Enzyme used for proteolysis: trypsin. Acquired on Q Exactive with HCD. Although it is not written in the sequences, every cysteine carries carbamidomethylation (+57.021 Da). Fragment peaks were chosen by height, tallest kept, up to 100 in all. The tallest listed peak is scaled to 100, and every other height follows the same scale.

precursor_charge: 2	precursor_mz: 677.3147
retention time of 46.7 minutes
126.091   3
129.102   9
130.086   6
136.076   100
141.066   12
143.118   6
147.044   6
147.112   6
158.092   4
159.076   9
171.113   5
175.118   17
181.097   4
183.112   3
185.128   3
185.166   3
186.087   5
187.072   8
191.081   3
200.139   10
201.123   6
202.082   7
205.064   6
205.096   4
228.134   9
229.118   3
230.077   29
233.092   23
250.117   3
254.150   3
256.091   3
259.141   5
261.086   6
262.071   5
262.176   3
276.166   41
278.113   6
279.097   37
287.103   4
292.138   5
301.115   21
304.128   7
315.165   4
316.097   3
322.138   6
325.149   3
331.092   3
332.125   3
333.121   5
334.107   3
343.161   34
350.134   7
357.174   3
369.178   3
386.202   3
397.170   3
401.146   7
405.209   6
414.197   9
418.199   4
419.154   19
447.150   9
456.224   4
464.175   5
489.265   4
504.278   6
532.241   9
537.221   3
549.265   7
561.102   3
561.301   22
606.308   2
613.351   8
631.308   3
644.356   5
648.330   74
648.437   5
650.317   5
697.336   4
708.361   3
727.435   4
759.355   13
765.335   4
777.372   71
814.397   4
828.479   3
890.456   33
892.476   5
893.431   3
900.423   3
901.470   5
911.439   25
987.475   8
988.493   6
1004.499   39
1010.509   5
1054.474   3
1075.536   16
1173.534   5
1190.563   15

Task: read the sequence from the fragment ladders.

The uncharged mass of the precursor at m/z 677.3147 (2+) is 1352.615 Da.

The y ions, taken from the C-terminus, build up from water plus a proton (19.018):
y1 175.118: +156.100 = R
y2 276.166: +101.048 = T
y3 405.209: +129.043 = E
y4 504.278: +99.069 = V
y5 561.301: +57.023 = G
y6 648.330: +87.029 = S
y7 777.372: +129.042 = E
y8 890.456: +113.084 = L/I
y9 1004.499: +114.043 = N
y10 1075.536: +71.037 = A
y11 1190.563: +115.027 = perhaps D
What is left from the last y ion to MH+: 163.06 = Y

b series read N-terminus first; origin at a proton (1.007):
b2 279.097: +278.090 = a gap (could be D + Y, or F + M, or M + M(+15.99), in either order)
b3 350.134: +71.037 = A
b4 464.175: +114.041 = N

Reading, N- to C-terminus: Y[115.027 Da]ANLESGVETR (unresolved stretches are given as masses). Read L as L or I.

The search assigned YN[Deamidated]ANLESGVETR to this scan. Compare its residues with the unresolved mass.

115.027 = N[Deamidated] (calculated 115.027)
The whole peptide comes to 1352.621 Da, against 1352.615 measured.

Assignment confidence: firm
Assignments: 136.076 [immonium Y], 158.092 [y_1-17], 159.076 [int N[Deamidated]A-28], 175.118 [y_1], 186.087 [int AN], 187.072 [int N[Deamidated]A], 200.139 [int NL-28], 201.123 [int VE-28], 228.134 [int NL], 229.118 [int VE], 259.141 [y_2-17], 261.086 [b_2-18], 262.071 [b_2-17], 276.166 [y_2], 279.097 [b_2], 301.115 [int N[Deamidated]AN], 322.138 [a_3], 332.125 [b_3-18], 350.134 [b_3], 357.174 [int NLE], 405.209 [y_3], 414.197 [int N[Deamidated]ANL], 447.150 [b_4-17], 464.175 [b_4], 504.278 [y_4], 561.301 [y_5], 631.308 [y_6-17], 648.330 [y_6], 759.355 [y_7-18], 777.372 [y_7], 890.456 [y_8], 987.475 [y_9-17], 1004.499 [y_9], 1075.536 [y_10], 1173.534 [y_11-17], 1190.563 [y_11]